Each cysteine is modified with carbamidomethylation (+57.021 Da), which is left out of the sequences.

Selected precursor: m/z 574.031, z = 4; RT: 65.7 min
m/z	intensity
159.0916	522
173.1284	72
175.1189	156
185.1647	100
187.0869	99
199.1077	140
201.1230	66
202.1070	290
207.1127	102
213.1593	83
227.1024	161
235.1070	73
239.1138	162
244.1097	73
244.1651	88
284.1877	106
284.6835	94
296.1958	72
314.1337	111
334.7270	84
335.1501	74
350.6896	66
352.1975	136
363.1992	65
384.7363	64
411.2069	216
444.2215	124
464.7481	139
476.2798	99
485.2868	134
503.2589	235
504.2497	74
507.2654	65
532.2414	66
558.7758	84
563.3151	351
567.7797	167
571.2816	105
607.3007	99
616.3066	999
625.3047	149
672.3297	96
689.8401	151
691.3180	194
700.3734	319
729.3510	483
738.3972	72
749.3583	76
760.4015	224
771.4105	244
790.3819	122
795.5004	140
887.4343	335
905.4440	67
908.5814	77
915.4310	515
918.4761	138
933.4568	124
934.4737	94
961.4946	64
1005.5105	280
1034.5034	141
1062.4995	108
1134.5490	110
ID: LRDGETGWFPESFAHSITSR
Conf.: very strong
Modifications: none
Calculated mass: 2292.0923 Da
Bond coverage: 14 of 19
Source protein: Rho guanine nucleotide exchange factor 16 (Arhgef16, Q3U5C8)
Protein positions: 675-694
Protein's organism: Mus musculus
What each peak is:
- y11++, 616.3066
- imm. W, 159.0916
- b8, 915.4310
- b7, 729.3510
- y5, 563.3151
- a8, 887.4343
- y6, 700.3734
- y9, 1005.5105
- y7, 771.4105
- y9++, 503.2589
- y11+++, 411.2069
- y10++, 567.7797
- internal-PE, 227.1024
- y1, 175.1189
- y12++, 689.8401
- a9, 1034.5034
- internal-PE-CO, 199.1077
- y8, 918.4761
- internal-PES, 314.1337
- y10, 1134.5490
- b9, 1062.4995
- b5, 571.2816
- internal-SF-CO, 207.1127
- y4, 476.2798
- y11-H2O++, 607.3007
- b6, 672.3297
- y10-H2O++, 558.7758
- internal-GW, 244.1097
- internal-SF, 235.1070
- internal-SI-CO, 173.1284
- internal-PESFA, 532.2414
- y6++, 350.6896
- internal-SI, 201.1230
- y3, 363.1992

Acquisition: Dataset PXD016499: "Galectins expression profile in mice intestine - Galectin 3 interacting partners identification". The sample was prepared from Mus musculus. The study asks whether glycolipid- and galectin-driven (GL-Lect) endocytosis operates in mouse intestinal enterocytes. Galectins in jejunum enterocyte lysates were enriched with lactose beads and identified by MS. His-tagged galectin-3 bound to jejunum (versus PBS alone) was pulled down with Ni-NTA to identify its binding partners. Enzymatic digestion was performed using trypsin. The experiment used HCD for fragmentation.